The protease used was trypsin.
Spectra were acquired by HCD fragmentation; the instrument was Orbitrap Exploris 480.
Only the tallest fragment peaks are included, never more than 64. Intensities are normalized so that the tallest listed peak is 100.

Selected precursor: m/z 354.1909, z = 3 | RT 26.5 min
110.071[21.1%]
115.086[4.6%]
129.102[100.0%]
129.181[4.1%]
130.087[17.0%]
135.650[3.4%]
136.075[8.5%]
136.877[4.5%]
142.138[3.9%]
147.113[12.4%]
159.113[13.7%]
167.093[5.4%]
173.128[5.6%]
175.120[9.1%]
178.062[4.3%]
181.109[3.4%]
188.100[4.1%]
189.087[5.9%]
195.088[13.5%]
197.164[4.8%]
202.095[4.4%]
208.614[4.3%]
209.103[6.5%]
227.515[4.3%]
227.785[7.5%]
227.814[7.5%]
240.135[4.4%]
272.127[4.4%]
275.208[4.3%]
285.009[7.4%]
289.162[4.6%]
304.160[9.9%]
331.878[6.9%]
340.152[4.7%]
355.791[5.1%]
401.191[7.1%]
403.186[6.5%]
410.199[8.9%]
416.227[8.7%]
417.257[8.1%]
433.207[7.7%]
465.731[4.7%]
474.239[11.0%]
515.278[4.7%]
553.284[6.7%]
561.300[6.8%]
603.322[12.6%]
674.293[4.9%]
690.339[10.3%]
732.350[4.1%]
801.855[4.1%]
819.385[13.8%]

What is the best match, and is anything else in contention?
LKEEKEER [near certain]

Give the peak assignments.
819.39,y(6)
474.24,y(7)^2
690.34,y(5)
304.16,y(2)
175.12,y(1)
410.20,y(6)^2
433.21,y(3)
401.19,y(6)-18^2
561.30,y(4)
465.73,y(7)-17^2

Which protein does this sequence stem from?
Protein Spindly (Spdl1, Q923A2), residues 208 to 215.

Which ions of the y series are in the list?
y1, y2, y3, y4, y5, y6 and y7.

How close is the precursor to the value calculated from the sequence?
The deviation from the calculated m/z of 354.1926 is -4.9 ppm.

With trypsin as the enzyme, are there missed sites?
Missed sites: 2, after K2 and K5.